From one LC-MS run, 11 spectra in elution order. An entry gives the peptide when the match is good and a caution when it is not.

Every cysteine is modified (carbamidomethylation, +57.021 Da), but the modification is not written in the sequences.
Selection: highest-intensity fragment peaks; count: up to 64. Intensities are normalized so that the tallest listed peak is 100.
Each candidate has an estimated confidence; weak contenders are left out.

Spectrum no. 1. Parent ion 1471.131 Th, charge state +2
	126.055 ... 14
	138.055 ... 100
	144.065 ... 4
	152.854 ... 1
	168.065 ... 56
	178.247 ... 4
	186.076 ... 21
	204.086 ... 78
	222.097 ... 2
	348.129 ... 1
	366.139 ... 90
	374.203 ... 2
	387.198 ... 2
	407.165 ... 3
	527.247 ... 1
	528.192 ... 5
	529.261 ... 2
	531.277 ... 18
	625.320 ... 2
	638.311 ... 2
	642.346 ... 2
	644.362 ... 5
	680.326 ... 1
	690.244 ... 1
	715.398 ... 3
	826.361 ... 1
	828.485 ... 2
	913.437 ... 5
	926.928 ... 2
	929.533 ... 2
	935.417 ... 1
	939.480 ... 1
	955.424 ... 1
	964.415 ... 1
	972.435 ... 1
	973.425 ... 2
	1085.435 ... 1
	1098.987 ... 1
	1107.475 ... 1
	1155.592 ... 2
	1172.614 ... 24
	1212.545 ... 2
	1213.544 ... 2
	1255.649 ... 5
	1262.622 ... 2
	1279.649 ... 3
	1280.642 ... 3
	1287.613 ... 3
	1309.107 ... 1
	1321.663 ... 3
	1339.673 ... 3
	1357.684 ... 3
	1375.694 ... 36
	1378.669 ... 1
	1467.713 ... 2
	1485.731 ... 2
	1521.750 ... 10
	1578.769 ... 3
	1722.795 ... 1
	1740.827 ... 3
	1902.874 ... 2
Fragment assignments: 531.28: y5, 644.36: y6, 715.40: y7, 828.49: y8, 929.53: y9, 529.26: b5, 642.35: b6, 939.48: b9, 625.32: b6-17, 138.06: HexNAc fragment oxonium, 144.07: HexNAc fragment oxonium, 168.07: HexNAc-2H2O oxonium, 186.08: HexNAc-H2O oxonium, 204.09: HexNAc oxonium, 366.14: HexHexNAc oxonium, 528.19: Hex2HexNAc oxonium, 1172.61: Y0, 1375.69: Y1, 1521.75: Y1+Fuc, 1578.77: Y2, 1740.83: Y3, 1902.87: Y4
Possible identities:
1) N[+1768.6395]ETLALPAESK [90%]
Calculated monoisotopic mass: 2940.2480 Da
Order taken from the database: N1-E2, P7-E9, S10-K11

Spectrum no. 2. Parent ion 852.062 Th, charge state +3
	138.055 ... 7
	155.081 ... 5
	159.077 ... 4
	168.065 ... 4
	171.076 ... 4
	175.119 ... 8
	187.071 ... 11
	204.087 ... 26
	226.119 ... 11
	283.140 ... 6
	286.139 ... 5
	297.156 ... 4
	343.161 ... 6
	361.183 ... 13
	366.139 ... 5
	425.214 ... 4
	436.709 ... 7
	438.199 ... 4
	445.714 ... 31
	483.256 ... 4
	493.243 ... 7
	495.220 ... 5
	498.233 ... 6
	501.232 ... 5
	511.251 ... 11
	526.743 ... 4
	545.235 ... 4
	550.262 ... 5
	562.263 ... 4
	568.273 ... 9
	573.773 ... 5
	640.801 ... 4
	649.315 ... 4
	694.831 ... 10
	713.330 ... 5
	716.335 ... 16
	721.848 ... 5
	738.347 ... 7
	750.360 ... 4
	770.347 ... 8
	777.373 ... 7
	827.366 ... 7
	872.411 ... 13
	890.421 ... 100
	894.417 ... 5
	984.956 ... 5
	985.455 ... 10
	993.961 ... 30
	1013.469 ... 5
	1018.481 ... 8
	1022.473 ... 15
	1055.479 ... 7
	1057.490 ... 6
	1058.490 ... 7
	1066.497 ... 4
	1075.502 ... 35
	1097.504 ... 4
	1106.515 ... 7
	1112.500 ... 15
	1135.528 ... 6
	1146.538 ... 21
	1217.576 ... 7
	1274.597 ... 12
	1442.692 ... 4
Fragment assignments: none
Possible identities: unidentified

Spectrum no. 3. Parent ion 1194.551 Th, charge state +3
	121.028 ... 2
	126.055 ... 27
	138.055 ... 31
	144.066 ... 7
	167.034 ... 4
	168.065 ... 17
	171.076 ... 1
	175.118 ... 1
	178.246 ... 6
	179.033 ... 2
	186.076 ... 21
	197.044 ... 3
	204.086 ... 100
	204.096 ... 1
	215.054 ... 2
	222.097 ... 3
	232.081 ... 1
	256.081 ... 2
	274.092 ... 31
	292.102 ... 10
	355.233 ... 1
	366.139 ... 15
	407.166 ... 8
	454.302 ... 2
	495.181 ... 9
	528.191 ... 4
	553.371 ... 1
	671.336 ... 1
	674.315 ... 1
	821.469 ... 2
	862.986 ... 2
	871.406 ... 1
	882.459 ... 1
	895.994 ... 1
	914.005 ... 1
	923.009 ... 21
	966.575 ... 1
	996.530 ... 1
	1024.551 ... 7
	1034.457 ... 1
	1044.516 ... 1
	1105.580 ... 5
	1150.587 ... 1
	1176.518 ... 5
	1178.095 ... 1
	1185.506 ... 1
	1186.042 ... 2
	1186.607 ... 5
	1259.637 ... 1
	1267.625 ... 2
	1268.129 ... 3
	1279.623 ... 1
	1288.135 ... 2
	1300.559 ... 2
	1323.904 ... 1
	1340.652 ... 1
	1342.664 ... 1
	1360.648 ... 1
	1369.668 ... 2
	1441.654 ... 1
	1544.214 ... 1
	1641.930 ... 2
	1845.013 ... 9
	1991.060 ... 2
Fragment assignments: 355.23: b3, 454.30: b4, 553.37: b5, 966.58: b8, 138.06: HexNAc fragment oxonium, 144.07: HexNAc fragment oxonium, 168.07: HexNAc-2H2O oxonium, 186.08: HexNAc-H2O oxonium, 204.09: HexNAc oxonium, 274.09: NeuAc-H2O oxonium, 292.10: NeuAc oxonium, 366.14: HexHexNAc oxonium, 528.19: Hex2HexNAc oxonium, 821.47: Y0^2, 923.01: Y1^2, 1024.55: Y2^2, 1105.58: Y3^2, 1186.61: Y4^2, 1267.63: Y5^2, 1641.93: Y0, 1845.01: Y1, 1991.06: Y1+Fuc, 1268.13: Y5^2 iso1
Possible identities:
1) LLQVVYLHSNN[+1938.7087]ITK isolated at M+1 [90%]
Calculated monoisotopic mass: 3579.6337 Da
Order taken from the database: L1-Q3, Y6-H8, S9-K14

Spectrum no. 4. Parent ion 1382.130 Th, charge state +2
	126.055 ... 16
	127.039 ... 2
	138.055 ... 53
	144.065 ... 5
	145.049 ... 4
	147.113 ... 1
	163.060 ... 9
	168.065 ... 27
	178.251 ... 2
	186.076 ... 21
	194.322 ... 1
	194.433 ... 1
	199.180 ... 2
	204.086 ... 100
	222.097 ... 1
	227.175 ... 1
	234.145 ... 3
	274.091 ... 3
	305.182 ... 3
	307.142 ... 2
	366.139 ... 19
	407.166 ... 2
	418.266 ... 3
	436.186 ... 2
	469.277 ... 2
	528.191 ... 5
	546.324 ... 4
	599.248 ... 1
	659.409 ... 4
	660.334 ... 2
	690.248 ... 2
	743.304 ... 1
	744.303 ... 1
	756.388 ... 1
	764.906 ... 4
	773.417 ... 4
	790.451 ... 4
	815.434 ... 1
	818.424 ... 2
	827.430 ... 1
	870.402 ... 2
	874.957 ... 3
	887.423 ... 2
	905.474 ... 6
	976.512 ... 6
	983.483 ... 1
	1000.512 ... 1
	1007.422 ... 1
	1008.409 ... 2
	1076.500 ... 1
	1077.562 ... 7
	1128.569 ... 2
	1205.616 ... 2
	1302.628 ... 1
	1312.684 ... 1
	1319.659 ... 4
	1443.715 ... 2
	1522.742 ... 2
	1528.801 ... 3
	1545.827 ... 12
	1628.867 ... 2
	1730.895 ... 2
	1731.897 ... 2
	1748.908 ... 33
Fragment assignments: 147.11: y1, 234.15: y2, 305.18: y3, 418.27: y4, 546.32: y5, 659.41: y6, 790.45: y7, 905.47: y8, 976.51: y9, 1077.56: y10, 1205.62: y11, 1319.66: y12, 660.33: y12^2, 227.18: b2, 469.28: b4, 756.39: b7, 887.42: b8, 1000.51: b9, 1128.57: b10, 1312.68: b12, 773.42: y7-17, 1302.63: y12-17, 870.40: b8-17, 983.48: b9-17, 199.18: a2, 138.06: HexNAc fragment oxonium, 144.07: HexNAc fragment oxonium, 168.07: HexNAc-2H2O oxonium, 186.08: HexNAc-H2O oxonium, 204.09: HexNAc oxonium, 366.14: HexHexNAc oxonium, 528.19: Hex2HexNAc oxonium, 874.96: Y1^2, 1545.83: Y0, 1748.91: Y1
Possible identities:
1) ILN[+1216.4229]QTADMLQLASK isolated at M+1 [90%]
Calculated monoisotopic mass: 2761.2461 Da
Order taken from the database: none

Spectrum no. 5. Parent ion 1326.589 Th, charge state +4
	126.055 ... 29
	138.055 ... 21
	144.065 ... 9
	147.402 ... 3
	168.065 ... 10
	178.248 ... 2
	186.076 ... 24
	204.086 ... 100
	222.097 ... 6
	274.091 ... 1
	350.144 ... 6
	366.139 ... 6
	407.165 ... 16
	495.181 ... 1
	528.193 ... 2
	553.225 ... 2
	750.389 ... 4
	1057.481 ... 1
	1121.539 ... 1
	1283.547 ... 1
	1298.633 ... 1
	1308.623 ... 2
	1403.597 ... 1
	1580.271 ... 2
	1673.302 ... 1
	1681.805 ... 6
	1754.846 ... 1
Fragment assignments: none
Possible identities: none found

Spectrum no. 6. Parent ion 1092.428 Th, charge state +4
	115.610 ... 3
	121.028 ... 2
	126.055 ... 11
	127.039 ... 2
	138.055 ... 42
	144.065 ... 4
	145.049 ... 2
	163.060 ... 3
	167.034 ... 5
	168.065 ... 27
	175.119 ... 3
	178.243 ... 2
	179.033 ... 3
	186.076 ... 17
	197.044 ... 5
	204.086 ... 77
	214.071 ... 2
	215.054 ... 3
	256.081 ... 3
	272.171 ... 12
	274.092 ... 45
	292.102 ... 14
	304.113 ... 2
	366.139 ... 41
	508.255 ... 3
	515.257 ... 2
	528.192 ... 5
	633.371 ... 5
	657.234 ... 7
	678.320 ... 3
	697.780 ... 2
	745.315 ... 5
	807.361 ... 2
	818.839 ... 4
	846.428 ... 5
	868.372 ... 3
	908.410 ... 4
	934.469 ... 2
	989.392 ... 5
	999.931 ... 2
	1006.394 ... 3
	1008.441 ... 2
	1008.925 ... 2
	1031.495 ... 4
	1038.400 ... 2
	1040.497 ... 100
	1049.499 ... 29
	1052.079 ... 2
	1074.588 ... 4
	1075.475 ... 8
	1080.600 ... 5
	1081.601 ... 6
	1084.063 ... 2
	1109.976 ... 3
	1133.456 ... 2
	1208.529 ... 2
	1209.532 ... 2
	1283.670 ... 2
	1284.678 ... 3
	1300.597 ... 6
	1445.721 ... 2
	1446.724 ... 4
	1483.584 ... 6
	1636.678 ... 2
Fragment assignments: 175.12: y1, 272.17: y2, 515.26: y4, 678.32: y5, 807.36: y6, 908.41: y7, 1208.53: y9, 138.06: HexNAc fragment oxonium, 144.07: HexNAc fragment oxonium, 168.07: HexNAc-2H2O oxonium, 186.08: HexNAc-H2O oxonium, 204.09: HexNAc oxonium, 366.14: HexHexNAc oxonium, 528.19: Hex2HexNAc oxonium, 1008.44: Y0^2, 1109.98: Y1^2, 1209.53: y9 iso1
Possible identities:
1) VAYSNDSANWTEYQDPR carrying about 2351 Da of N-glycan of unsettled composition [90%]

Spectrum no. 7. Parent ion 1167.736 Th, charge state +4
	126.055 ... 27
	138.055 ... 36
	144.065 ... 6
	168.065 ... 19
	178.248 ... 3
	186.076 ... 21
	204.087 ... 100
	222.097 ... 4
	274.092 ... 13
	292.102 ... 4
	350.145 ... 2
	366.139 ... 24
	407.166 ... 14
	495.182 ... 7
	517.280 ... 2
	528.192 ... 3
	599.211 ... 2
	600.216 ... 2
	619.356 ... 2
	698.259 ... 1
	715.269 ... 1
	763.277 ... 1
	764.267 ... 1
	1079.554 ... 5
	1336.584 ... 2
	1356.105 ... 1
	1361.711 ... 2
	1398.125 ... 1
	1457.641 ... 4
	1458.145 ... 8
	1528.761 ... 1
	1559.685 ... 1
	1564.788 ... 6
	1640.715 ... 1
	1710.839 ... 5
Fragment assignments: none
Possible identities: not identified

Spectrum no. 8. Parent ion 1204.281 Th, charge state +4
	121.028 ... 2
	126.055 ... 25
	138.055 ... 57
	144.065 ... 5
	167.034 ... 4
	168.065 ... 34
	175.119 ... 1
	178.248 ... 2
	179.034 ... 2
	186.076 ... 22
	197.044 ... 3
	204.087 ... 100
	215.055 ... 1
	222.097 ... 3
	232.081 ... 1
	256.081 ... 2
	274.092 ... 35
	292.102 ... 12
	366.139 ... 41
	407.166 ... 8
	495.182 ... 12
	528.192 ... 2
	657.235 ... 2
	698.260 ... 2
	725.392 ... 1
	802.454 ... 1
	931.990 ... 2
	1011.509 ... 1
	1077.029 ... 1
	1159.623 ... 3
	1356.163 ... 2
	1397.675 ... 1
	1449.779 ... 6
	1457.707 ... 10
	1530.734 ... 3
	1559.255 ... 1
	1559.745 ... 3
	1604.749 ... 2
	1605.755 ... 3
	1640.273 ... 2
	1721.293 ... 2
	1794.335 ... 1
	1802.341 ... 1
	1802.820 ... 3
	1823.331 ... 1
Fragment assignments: 175.12: y1, 802.45: y6, 1449.78: y11, 725.39: y11^2, 1011.51: y16^2, 1077.03: y17^2, 138.06: HexNAc fragment oxonium, 144.07: HexNAc fragment oxonium, 168.07: HexNAc-2H2O oxonium, 186.08: HexNAc-H2O oxonium, 204.09: HexNAc oxonium, 274.09: NeuAc-H2O oxonium, 292.10: NeuAc oxonium, 366.14: HexHexNAc oxonium, 528.19: Hex2HexNAc oxonium, 657.24: HexHexNAcNeuAc oxonium, 1356.16: Y0^2, 1457.71: Y1^2, 1530.73: Y1+Fuc^2, 1559.26: Y2^2, 1640.27: Y3^2, 1721.29: Y4^2, 1802.34: Y5^2, 1559.75: Y2^2 iso1
Possible identities:
1) MN[+2100.7615]LTVMCPSIDPLHYHHLTYIR isolated at M+2 [90%]
Calculated monoisotopic mass: 4811.0797 Da
Order taken from the database: M1-V5, C7-D11, P12-H16, H17-I21

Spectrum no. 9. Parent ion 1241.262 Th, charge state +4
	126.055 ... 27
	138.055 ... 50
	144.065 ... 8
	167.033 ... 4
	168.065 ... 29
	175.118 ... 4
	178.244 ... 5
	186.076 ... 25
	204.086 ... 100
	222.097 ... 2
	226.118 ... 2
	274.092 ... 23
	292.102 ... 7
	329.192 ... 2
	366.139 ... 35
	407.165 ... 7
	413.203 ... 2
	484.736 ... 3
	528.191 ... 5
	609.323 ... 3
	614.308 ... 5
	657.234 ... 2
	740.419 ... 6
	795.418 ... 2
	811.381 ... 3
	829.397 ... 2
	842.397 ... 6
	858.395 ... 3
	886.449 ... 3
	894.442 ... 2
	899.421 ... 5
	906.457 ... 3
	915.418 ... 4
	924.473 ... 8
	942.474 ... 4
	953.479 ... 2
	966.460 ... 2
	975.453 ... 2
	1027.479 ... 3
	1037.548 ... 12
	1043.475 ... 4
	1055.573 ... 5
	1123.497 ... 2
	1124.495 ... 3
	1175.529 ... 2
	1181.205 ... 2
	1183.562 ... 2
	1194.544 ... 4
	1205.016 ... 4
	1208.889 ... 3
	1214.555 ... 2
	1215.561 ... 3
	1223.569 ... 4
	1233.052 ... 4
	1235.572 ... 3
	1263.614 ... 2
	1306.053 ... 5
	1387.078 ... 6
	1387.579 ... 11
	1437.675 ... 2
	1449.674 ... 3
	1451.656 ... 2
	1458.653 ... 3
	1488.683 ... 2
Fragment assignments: none
Possible identities: no reliable match

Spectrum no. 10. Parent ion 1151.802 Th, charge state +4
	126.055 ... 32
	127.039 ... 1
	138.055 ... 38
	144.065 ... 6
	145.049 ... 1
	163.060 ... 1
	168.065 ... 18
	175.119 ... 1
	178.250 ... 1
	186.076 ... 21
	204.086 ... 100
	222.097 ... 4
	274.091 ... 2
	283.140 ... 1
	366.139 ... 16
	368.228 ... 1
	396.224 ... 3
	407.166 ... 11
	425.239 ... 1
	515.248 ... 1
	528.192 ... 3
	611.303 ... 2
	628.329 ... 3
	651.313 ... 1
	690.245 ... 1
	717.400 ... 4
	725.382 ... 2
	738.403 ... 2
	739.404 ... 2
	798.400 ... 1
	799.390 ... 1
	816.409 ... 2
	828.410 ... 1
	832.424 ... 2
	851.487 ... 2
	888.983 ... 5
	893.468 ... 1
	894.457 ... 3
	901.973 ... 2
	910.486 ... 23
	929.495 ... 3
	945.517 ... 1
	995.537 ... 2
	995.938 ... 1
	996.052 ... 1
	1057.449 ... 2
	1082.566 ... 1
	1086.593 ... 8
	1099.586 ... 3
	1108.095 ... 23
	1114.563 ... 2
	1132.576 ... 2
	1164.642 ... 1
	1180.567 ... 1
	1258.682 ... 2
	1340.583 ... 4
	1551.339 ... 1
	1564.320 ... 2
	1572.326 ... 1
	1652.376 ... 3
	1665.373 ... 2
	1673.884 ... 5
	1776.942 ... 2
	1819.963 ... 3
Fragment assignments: none
Possible identities: unknown

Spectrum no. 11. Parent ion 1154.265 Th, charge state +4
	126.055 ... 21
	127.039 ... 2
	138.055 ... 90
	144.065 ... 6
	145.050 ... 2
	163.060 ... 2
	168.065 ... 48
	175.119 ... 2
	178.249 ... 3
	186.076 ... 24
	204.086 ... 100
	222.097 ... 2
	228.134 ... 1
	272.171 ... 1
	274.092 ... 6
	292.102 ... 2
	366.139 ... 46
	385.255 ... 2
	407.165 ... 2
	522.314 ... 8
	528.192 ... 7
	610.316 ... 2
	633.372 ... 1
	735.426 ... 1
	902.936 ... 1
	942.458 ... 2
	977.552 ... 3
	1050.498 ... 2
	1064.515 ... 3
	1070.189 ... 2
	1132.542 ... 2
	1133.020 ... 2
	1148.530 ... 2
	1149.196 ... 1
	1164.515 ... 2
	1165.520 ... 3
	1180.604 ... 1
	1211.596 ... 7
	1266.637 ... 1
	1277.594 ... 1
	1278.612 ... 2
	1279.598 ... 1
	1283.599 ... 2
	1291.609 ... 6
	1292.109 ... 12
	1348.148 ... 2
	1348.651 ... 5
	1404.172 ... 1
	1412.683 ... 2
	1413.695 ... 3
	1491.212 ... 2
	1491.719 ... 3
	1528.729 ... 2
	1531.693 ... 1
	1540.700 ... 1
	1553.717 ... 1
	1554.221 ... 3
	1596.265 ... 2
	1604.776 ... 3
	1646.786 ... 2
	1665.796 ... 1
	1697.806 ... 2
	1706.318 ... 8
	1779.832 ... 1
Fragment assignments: 175.12: y1, 522.31: y4, 735.43: y6, 977.55: y8, 1266.64: y11, 1528.73: y13, 1665.80: y14, 942.46: y16^2, 1211.60: y21^2, 1291.61: y22^2, 1348.15: y23^2, 1491.21: y26^2, 228.13: b2, 610.32: b6-17, 138.06: HexNAc fragment oxonium, 144.07: HexNAc fragment oxonium, 168.07: HexNAc-2H2O oxonium, 186.08: HexNAc-H2O oxonium, 204.09: HexNAc oxonium, 366.14: HexHexNAc oxonium, 528.19: Hex2HexNAc oxonium, 1070.19: Y0^3, 1604.78: Y0^2, 1706.32: Y1^2, 1292.11: y22^2 iso1, 1348.65: y23^2 iso1, 1491.72: y26^2 iso1
Possible identities:
1) INGTQICPNDLVAFHDFSSDLENVPHLR carrying about 1403 Da of N-glycan of unsettled composition, taking the precursor as the M+2 isotope peak [90%]

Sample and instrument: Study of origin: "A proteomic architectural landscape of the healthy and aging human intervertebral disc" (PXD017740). Material from Homo sapiens was analysed. Spatial proteomics of human lumbar intervertebral discs from a young and an aged cadaver, sampling 11 locations (outer and inner annulus fibrosus, nucleus pulposus and transition zone) across three disc levels to build a reference proteome and describe age-related changes. Sample conditions: material: intervertebral disc; extract: 4M guanidine hydrochloride extract, tryptic peptides; fraction: high pH reversed-phase fraction 2. Protein digestion was performed with trypsin. The instrument in this experiment was Orbitrap Fusion Lumos; ions were fragmented by HCD.